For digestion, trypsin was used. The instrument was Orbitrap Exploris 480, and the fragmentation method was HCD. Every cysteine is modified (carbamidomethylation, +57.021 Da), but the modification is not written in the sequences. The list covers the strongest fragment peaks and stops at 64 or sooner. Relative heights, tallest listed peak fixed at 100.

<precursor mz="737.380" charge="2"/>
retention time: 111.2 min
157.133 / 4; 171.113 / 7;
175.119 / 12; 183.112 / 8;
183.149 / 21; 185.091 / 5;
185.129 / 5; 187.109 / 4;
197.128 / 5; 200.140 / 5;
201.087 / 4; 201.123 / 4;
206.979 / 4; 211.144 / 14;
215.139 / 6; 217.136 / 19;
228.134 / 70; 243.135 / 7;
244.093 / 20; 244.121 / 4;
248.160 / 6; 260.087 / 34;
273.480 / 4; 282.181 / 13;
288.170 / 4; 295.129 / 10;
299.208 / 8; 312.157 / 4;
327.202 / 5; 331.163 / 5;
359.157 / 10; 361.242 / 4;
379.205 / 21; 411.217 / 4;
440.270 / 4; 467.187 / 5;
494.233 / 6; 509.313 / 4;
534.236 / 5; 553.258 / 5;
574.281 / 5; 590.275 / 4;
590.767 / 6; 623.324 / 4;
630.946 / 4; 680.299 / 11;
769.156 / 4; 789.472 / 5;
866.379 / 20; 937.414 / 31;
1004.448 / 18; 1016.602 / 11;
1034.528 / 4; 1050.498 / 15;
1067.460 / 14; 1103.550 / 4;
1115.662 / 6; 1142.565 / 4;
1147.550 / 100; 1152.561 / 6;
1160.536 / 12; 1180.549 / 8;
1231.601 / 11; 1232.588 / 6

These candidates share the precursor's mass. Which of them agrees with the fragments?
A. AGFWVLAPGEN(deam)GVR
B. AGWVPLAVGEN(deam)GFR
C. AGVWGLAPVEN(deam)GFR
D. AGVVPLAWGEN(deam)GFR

Answer: D
Matching the b and y ions to the spectrum gives 1 for A, 5 for B, 5 for C and 12 for D.

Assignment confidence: 0.99
Fragment ions:
mz,ion
175.12,y1
379.21,y3
494.23,y4
680.30,y6
866.38,y7
937.41,y8
1050.50,y9
1147.55,y10
574.28,y10²⁺
228.13,b3
327.20,b4
1152.56,b12
200.14,a3
299.21,a4
157.13,internal-LA-CO
183.15,internal-PL-CO
185.13,internal-LA
197.13,internal-VP
211.14,internal-PL
282.18,internal-PLA